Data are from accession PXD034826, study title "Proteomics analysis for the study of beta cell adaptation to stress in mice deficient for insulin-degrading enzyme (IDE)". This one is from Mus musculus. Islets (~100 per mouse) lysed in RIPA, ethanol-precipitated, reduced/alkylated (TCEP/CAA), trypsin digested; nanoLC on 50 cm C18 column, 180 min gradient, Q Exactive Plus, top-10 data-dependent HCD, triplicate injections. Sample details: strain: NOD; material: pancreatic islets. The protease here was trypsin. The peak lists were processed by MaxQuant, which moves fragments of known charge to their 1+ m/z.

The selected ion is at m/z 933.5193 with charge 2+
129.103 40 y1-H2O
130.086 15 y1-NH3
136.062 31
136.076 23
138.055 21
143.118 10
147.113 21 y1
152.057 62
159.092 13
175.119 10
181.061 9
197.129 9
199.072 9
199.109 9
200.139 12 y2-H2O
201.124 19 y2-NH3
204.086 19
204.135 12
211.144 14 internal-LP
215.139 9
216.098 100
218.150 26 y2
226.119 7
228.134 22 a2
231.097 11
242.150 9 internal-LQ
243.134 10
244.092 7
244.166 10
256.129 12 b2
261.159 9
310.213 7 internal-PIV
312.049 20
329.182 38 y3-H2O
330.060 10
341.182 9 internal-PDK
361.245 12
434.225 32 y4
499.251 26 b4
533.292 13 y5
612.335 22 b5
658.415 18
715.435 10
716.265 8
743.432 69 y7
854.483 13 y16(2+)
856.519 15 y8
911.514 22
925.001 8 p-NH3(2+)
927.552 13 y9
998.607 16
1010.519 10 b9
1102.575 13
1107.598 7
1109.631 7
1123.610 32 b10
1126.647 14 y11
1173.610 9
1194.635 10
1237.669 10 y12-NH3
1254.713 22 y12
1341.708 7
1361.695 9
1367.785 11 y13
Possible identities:
* [Carbamidomethyl]-TPDKLQQAALPIVSEAK (85%)
* something else (15%)
PTMs: carbamidomethylation on the N-terminus | Molecular formula: C82H140N22O27 | Theoretical neutral mass: 1865.0258 Da | Precursor mass error: -1.0 ppm | Matched intensity: 49% | Backbone bonds with an ion: 12 of 16 | Measured neutral mass: 1865.024 Da